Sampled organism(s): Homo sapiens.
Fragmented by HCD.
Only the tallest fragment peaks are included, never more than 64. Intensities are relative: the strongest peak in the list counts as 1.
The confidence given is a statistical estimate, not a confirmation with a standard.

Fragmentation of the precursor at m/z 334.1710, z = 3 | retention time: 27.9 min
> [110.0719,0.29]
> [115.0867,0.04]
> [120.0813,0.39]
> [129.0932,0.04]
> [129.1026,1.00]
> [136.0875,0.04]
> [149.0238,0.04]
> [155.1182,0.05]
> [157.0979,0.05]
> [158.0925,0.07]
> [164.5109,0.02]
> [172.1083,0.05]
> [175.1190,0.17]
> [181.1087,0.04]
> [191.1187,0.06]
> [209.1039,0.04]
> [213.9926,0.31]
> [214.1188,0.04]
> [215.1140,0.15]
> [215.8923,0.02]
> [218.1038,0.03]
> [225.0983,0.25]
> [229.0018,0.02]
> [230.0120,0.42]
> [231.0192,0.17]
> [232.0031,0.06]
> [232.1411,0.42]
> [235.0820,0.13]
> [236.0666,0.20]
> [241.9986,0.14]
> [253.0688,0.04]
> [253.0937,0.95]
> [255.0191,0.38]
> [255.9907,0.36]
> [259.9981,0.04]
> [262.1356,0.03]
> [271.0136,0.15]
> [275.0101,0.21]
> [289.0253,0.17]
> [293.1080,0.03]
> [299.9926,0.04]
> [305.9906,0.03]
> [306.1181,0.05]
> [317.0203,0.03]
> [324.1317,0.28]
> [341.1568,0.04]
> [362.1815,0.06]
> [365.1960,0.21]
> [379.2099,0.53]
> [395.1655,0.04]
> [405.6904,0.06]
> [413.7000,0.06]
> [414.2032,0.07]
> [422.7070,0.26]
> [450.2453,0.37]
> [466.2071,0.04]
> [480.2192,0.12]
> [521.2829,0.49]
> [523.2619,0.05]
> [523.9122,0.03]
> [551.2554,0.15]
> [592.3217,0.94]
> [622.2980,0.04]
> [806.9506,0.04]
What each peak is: 110.0719 -> H immonium, 120.0813 -> F immonium, 129.1026 -> a2, 157.0979 -> b2, 158.0925 -> y1-NH3, 175.1190 -> y1, 181.1087 -> int HA-CO, 209.1039 -> int HA, 214.1188 -> int AAA, 215.1140 -> y2-NH3, 225.0983 -> int DH-CO, 232.1411 -> y2, 253.0937 -> int DH, 324.1317 -> int DHA, 362.1815 -> y3-NH3, 365.1960 -> y7²⁺, 379.2099 -> y3, 395.1655 -> int DHAA, 413.7000 -> b9²⁺, 422.7070 -> y8²⁺, 450.2453 -> y4, 480.2192 -> b5, 521.2829 -> y5, 523.2619 -> a6, 551.2554 -> b6, 592.3217 -> y6, 622.2980 -> b7
First choice: GVDHAAAFGR
ID confidence: almost certain, 99%
Modified residues: none
Calculated monoisotopic mass: 999.4886 Da
Precursor mass error: +2.5 ppm
Intensity explained: 67%
Cleavages seen: 8 of 9
From protein: Glyoxalase domain-containing protein 4 (GLOD4, Q9HC38)
Protein's organism: Homo sapiens
Precursor neutral mass: 999.491 Da